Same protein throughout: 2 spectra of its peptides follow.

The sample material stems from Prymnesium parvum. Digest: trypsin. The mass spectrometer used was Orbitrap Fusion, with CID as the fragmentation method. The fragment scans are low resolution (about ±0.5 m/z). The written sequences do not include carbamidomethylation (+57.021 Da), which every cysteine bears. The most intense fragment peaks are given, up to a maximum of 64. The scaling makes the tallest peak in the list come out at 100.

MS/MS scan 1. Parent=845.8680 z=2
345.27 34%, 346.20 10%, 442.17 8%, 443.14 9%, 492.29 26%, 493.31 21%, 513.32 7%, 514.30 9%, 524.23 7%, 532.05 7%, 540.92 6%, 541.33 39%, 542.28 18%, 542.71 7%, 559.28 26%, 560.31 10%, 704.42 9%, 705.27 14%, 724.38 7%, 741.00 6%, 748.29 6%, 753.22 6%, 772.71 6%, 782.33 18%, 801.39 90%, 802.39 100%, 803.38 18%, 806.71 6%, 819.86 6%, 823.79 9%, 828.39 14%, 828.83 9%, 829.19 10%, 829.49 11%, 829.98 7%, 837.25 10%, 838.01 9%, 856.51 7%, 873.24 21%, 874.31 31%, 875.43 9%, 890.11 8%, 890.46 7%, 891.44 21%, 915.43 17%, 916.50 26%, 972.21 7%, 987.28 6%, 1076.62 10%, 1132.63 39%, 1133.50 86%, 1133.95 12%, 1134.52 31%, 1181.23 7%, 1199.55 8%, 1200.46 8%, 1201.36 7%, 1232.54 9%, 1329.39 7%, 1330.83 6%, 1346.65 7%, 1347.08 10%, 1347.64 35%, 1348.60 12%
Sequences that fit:
1. EDTNVGCNPPDFPTK: 99%
Peak annotations:
ion	m/z
y7	801.39
y10	1132.63
b5-H2O	541.33
y3	345.27
b5	559.28
y4	492.29
b8-NH3	873.24
y8	915.43
b5 13C	560.31
y6	704.42
b4-NH3	443.14
b11	1199.55
b4-H2O	442.17
b12-NH3	1329.39
b8	890.46
b12	1346.65
a7	748.29
b9	987.28

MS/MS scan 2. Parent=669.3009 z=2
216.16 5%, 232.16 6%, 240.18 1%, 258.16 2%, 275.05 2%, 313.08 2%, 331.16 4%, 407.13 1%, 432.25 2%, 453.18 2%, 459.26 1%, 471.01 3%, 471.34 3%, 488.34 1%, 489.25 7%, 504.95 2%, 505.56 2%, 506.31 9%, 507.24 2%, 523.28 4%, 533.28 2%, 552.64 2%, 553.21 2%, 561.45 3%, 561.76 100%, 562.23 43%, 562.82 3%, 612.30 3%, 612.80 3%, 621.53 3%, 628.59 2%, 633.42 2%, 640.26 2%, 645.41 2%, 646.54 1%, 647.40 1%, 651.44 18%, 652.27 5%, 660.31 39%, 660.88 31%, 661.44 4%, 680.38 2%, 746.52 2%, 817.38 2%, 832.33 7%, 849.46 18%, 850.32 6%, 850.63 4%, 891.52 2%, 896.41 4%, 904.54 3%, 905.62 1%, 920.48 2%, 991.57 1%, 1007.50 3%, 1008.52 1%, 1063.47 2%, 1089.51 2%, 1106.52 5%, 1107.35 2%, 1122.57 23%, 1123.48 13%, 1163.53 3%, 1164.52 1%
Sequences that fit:
1. NTPESEM[+15.9949]TTVGR: 99%
Peak annotations:
ion	m/z
y10 2+	561.76
prec-H2O 2+	660.31
y10	1122.57
y10 13C	1123.48
y2	232.16
b2	216.16
b10	1106.52
y3	331.16
y8	896.41
y11 2+	612.30
b11	1163.53
y6	680.38
y4	432.25
b10 13C	1107.35
b11 13C	1164.52

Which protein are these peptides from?
GH16 domain-containing protein (AB1Y20_021127, A0AB34JIR1).

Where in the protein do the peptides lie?
NTPESEMTTVGR (19-30), EDTNVGCNPPDFPTK (407-421).

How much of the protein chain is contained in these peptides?
27 of the 564 residues, or 5%.